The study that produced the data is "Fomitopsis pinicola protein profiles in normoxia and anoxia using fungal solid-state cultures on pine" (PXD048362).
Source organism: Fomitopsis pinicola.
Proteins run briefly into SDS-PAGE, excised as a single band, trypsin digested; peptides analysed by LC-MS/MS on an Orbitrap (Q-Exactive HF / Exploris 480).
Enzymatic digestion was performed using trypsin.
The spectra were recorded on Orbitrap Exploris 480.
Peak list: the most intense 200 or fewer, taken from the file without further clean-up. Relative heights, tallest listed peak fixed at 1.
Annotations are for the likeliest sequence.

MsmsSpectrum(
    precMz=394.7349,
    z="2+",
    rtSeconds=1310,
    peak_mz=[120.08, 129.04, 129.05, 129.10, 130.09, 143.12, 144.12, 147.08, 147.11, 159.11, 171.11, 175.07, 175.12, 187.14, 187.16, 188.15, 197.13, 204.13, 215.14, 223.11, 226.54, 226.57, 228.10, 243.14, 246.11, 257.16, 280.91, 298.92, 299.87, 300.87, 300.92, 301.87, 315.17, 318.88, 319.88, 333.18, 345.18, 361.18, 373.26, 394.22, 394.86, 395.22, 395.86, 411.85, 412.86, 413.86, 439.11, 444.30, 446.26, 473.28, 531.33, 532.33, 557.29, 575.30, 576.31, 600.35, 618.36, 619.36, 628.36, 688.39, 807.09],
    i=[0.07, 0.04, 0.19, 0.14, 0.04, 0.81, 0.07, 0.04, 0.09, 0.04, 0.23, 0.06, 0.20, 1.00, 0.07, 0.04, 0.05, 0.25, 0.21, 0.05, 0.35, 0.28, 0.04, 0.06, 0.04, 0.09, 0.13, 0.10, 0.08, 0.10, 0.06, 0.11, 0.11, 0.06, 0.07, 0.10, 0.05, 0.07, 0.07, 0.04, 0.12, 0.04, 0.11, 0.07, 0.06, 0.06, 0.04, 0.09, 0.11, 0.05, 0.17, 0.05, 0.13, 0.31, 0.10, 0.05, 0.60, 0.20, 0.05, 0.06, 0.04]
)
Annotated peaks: y1 (175.12), y3 (373.26), y5 (531.33), y6 (618.36), b2 (171.11), b4 (345.18), y2-NH3 (257.16), y6-H2O (600.35), a2 (143.12), int(SSA-H2O) (228.10), int(SSA) (246.11), a2 isotope (144.12), y6 isotope (619.36)
Top hit: GLSSAVVR
P(correct): 99%
Molecular formula: C33H61N11O11
Explained intensity: 32%
Cleavages seen: 5 of 7
Observed mass: 787.455 Da
Stretches of unproven order: G1-L2
Probably mixed in: TIELEGK, charge 2, m/z 395.22; its peaks: y1 (147.11), y2 (204.13), b2 (215.14), y3 (333.18), y4 (446.26), y5 (575.30), y6 (688.39)